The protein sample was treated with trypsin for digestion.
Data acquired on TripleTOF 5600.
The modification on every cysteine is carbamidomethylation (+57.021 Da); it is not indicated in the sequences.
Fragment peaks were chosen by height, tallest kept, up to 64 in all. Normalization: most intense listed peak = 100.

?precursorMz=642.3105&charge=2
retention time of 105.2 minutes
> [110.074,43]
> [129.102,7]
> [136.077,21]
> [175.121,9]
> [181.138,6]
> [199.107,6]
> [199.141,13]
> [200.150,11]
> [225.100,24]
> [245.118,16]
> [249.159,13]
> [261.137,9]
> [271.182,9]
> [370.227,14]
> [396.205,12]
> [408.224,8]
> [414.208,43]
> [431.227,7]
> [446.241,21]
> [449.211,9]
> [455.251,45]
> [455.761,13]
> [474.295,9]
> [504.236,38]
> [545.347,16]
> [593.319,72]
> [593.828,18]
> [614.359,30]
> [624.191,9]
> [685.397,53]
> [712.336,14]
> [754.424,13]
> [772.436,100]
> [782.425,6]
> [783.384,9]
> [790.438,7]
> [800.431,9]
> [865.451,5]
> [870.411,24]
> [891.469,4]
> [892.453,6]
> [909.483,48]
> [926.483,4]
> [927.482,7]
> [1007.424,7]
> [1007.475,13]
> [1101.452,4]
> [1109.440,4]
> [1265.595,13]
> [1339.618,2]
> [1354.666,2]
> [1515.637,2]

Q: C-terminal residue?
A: Arginine (R)

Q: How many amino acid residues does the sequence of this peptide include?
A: Residue count: 11.

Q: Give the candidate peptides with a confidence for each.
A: YIHSAS[Phospho]ASVLR
How sure: 0.95
Runners-up: YIHSASAS[Phospho]VLR 0.05

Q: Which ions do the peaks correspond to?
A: 110.074 [H immonium], 136.077 [Y immonium], 175.121 [y1], 225.100 [internal HS], 249.159 [a2], 396.205 [b3-18], 414.208 [b3], 455.251 [y9-98^2], 474.295 [y4], 504.236 [y9^2], 545.347 [y5], 593.319 [precursor-98^2], 614.359 [y6-98], 685.397 [y7-98], 712.336 [y6], 772.436 [y8-98], 783.384 [y7], 870.411 [y8], 909.483 [y9-98], 1007.475 [y9]

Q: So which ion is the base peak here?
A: Ion: y8-98. m/z: 772.436. Corresponds to the last 8 residues (SASASVLR), charge 1+ after loss of phosphoric acid.

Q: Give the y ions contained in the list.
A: y1, y4, y5, y6, y7, y8 and y9.

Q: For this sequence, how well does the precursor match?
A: With a calculated m/z of 642.3108, the error comes to -0.5 ppm.

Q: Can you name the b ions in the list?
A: b3.